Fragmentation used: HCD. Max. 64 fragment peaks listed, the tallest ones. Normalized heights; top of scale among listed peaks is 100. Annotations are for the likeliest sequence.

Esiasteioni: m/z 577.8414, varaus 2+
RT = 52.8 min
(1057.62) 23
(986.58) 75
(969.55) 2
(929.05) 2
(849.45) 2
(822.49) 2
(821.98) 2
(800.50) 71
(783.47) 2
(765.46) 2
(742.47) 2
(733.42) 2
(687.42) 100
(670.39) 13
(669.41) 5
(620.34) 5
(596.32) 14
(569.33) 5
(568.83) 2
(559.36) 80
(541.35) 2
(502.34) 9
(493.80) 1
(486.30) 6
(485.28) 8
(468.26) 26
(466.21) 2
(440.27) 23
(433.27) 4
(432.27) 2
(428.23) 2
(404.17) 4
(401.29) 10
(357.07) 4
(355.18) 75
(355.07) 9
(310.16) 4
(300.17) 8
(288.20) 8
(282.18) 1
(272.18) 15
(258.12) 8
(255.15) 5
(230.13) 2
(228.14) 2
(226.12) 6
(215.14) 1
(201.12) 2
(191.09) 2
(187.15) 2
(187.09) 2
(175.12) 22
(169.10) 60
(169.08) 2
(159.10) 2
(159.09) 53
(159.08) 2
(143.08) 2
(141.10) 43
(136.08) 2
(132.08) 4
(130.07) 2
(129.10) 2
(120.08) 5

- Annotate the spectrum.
  175.12 y1 +R, 288.20 y2 +L, 401.29 y3 +L, 502.34 y4 +T, 559.36 y5 +G, 687.42 y6 +Q, 800.50 y7 +L, 986.58 y8 +W, 493.80 y8^2+, 1057.62 y9 +A, 169.10 b2 +PA, 355.18 b3 +W, 468.26 b4 +L, 596.32 b5 +Q, 541.35 y5-H2O, 669.41 y6-H2O, 670.39 y6-NH3, 783.47 y7-NH3, 969.55 y8-NH3, 485.28 y8-NH3^2+, 141.10 a2, 440.27 a4, 568.83 p-H2O^2+, 569.33 p-NH3^2+, 187.15 internal TL-CO, 215.14 internal TL, 230.13 internal AW-CO, 258.12 internal AW, 272.18 internal WL-CO, 300.17 internal WL, 428.23 internal WLQ, 159.09 immonium W

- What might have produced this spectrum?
  PAWLQGTLLR, probability 99%

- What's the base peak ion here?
  Identity of m/z 687.42: y6 - the last 6 residues (QGTLLR), charge 1+.